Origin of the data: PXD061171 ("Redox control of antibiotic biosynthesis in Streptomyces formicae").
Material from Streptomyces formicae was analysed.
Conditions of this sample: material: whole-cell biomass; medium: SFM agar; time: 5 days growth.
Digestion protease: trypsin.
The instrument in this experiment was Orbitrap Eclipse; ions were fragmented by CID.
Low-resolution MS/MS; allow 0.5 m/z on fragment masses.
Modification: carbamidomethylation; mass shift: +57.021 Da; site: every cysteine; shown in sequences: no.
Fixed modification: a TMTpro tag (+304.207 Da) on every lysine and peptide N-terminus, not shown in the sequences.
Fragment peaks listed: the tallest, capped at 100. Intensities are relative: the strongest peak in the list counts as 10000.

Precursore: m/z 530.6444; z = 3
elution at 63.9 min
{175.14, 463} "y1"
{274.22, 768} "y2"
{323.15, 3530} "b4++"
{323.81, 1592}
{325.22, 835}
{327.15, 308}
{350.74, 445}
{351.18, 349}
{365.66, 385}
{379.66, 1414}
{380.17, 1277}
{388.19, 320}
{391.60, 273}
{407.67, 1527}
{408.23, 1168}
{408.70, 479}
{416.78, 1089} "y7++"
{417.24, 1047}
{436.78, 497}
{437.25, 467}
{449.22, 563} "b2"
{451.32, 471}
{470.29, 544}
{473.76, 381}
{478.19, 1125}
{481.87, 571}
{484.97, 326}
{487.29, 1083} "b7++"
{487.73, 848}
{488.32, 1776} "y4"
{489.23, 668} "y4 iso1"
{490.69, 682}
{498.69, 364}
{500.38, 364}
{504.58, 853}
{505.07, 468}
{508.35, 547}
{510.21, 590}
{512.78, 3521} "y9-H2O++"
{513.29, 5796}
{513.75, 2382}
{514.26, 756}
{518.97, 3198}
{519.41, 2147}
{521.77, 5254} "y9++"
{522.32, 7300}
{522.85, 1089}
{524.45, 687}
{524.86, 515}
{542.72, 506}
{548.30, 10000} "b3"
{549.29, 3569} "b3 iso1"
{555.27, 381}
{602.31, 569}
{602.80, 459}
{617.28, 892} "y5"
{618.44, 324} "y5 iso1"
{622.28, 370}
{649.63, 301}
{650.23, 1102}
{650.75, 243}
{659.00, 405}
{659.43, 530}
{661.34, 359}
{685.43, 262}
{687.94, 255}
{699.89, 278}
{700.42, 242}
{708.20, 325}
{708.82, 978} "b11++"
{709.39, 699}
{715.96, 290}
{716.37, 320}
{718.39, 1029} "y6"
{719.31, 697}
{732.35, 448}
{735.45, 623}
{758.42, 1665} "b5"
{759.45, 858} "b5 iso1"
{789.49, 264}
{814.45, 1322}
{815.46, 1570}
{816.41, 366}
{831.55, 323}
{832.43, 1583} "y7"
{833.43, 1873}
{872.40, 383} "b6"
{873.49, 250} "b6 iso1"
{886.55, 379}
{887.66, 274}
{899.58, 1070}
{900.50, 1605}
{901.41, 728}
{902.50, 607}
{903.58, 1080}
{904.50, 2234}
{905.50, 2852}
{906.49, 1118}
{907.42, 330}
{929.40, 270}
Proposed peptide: SGVPINTETIVR
Confidence: high, 99%
Calculated monoisotopic mass: 1588.9109 Da; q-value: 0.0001; Measured neutral mass: 1588.911 Da; Order not fixed by the main ion series: S1-G2, T9-I10